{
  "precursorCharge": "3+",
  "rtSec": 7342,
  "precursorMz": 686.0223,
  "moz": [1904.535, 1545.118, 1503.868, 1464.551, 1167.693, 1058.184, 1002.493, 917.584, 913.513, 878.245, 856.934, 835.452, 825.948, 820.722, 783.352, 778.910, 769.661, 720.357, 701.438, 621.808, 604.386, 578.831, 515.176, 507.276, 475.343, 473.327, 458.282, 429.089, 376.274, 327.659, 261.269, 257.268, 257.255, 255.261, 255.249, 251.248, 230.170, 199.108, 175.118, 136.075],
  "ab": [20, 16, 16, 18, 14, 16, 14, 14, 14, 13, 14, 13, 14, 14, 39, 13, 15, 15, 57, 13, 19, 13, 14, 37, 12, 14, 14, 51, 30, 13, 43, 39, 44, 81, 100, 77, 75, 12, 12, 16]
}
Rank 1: [+229.1629]-GGYM[+15.9949]EVINMDPEVK[+229.1629]
Reliability: almost certain, 99%
Modifications: a TMT 6/10/11-plex tag on the N-terminus, oxidation on M4 and a TMT 6/10/11-plex tag on K14
Formula: C84[13C]8H148N18[15N]2O28S2
Theoretical neutral mass: 2055.0422 Da
Error: +1.4 ppm
Intensity explained: 26%
Bond coverage: 6 of 13
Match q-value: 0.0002
Organism: Cyprinodon variegatus
Order not shown by the fragments: G1-Y3, M4-E5, V6-D10
Peaks accounted for: 376.27 y1; 475.34 y2; 604.39 y3; 701.44 y4; 507.28 b3; 783.35 b5; 136.08 imm. Y; 230.17 tag ion

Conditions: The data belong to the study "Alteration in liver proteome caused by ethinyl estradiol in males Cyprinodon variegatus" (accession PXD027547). Sample species: Cyprinodon variegatus. Recorded for this sample: run type: fraction series; material: liver; sex: male; TMT mix: 5 ethinyl estradiol 100 ng/L pools and 5 solvent control (DMSO) pools; time: 7 days exposure. enzyme=trypsin. The experiment used LTQ Orbitrap Elite as its mass spectrometer.